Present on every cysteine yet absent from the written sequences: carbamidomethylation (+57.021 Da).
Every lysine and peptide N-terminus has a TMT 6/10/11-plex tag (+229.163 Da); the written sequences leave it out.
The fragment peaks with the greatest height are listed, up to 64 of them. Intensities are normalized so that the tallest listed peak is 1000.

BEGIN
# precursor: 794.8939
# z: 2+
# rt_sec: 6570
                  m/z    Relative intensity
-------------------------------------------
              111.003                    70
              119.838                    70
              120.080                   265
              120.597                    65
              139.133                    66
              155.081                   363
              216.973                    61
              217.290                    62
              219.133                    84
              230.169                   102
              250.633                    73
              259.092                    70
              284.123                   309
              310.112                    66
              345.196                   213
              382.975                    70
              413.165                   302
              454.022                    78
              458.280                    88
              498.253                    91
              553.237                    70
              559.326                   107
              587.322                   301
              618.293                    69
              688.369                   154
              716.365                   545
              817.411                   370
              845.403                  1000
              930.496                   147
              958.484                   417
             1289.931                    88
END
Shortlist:
* DLEEELPGEELS | 0.99
PTMs: only the fixed ones; Formula: C65[13C]4H110N13[15N]O28; Precursor error: +0.9 ppm; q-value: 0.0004; Organism: Homo sapiens; Measured neutral mass: 1587.773 Da
Peak assignments:
internal PG: 155.081
y2: 219.133
tag ion: 230.169
internal EE: 259.092
internal PGE: 284.123
b1: 345.196
internal PGEE: 413.165
b2: 458.280
a3: 559.326
b3: 587.322
a4: 688.369
b4: 716.365
a5: 817.411
b5: 845.403
a6: 930.496
b6: 958.484

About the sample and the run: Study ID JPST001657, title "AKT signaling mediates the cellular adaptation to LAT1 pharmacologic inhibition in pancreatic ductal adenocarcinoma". This sample is of Homo sapiens origin. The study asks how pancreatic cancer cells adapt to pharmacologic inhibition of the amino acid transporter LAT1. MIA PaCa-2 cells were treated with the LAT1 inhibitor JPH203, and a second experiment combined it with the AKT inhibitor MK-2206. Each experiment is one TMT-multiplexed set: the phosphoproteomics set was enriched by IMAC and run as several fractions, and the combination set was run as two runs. Conditions of this sample: strain: MIA PaCa-2; material: cells. The digesting enzyme was trypsin. The instrument was Q Exactive.